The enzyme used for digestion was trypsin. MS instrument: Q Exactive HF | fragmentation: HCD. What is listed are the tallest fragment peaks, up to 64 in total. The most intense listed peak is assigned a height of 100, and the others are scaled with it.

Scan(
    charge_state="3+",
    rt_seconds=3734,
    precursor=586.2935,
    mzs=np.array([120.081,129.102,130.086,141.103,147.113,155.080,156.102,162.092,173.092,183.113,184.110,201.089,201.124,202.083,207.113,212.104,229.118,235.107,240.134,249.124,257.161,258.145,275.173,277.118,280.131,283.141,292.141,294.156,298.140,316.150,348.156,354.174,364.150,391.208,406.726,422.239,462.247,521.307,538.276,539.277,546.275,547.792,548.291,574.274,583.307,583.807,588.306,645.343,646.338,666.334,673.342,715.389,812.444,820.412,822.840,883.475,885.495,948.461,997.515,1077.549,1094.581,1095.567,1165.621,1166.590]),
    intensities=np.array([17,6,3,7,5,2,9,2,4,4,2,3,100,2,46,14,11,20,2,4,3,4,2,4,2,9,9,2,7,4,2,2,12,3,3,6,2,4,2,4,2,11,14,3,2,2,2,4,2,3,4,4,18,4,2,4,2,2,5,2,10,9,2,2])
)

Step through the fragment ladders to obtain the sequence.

Precursor: m/z 586.2935; charge: 3+; neutral mass: 1755.859 Da.

y ions: C-terminus first, starting mass water plus a proton (19.018):
y1 147.113: +128.095 = K
y2 275.173: +128.060 = Q
y3 422.239: +147.066 = F
y4 521.307: +99.068 = V
y5 715.389: +194.082 = H(+57.02)
y6 812.444: +97.055 = P
y7 883.475: +71.031 = A
y8 997.515: +114.040 = N
y9 1094.581: +97.066 = P
y10 1165.621: +71.040 = A
Mass difference, last y ion to MH+: 591.24 = a gap, left open

The b ions, taken from the N-terminus, build up from a proton (1.007):
b2 229.118: +228.111 = a gap consistent with D + L/I, or E + V, or M + P
b3 316.150: +87.032 = S

b 316.150 plus y 1165.621 differs from the neutral mass plus two protons by 276.10 = a gap consistent with E + F

These singly charged ions give only part of the sequence: <228.111>S<276.10>APNAPH(cam)VFQK.

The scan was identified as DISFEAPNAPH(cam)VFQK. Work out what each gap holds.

228.111 = DI (calculated 228.111)
276.10 = FE (calculated 276.111)
Calculated mass 1755.858 Da; observed 1755.859 Da.

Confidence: 90%
Interpreted peaks:
120.081 Imm-F
129.102 y1-H2O
130.086 y1-NH3
147.113 y1
173.092 internal-EA-CO
184.110 internal-PN-CO
201.089 internal-EA
201.124 a2
207.113 internal-SF-CO
212.104 internal-PN
229.118 b2
235.107 internal-SF
249.124 internal-FE-CO
257.161 y2-H2O
258.145 y2-NH3
275.173 y2
277.118 internal-FE
283.141 internal-APN
292.141 internal-PH(cam)
294.156 internal-H(cam)V
298.140 b3-H2O
316.150 b3
348.156 internal-FEA
364.150 internal-SFE
391.208 internal-PH(cam)V
406.726 y6²⁺
422.239 y3
462.247 internal-APH(cam)V
521.307 y4
538.276 internal-PH(cam)VF
539.277 y9-NH3²⁺
547.792 y9²⁺
548.291 y9²⁺ 13C
574.274 internal-PNAPH(cam)
583.307 y10²⁺
583.807 y10²⁺ 13C
666.334 internal-PH(cam)VFQ
673.342 internal-PNAPH(cam)V
715.389 y5
812.444 y6
883.475 y7
997.515 y8
1077.549 y9-NH3
1094.581 y9
1165.621 y10